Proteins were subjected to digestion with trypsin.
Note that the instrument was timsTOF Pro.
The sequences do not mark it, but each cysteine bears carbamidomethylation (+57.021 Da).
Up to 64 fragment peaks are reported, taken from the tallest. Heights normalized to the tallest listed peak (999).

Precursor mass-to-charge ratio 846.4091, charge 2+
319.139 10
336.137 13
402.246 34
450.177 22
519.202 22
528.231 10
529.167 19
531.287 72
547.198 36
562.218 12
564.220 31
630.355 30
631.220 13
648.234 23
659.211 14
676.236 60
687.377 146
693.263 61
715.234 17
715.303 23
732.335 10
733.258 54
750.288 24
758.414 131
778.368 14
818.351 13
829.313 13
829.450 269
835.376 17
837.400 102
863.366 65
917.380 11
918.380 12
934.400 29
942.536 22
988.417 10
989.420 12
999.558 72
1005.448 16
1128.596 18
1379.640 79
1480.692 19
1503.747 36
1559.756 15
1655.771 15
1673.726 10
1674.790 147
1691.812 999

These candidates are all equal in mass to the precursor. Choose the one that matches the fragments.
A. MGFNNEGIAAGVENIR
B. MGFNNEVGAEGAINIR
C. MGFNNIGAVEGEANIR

A
Matched b and y fragment ions: 18 for A, 8 for B and 6 for C.

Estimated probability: 0.99
Matched peaks: 319.139 (int. GFN); 336.137 (b3); 402.246 (y3); 450.177 (b4); 531.287 (y4); 547.198 (b5-NH3); 564.220 (b5); 630.355 (y5); 676.236 (b6-NH3); 687.377 (y6); 693.263 (b6); 733.258 (b7-NH3); 750.288 (b7); 758.414 (y7); 829.450 (y8); 835.376 (a8); 837.400 (precursor-H2O^2); 863.366 (b8); 917.380 (b9-NH3); 918.380 (b9-NH3 iso1); 934.400 (b9); 942.536 (y9); 988.417 (b10-NH3); 989.420 (b10-NH3 iso1); 999.558 (y10); 1005.448 (b10); 1128.596 (y11); 1503.747 (y14); 1691.812 (precursor)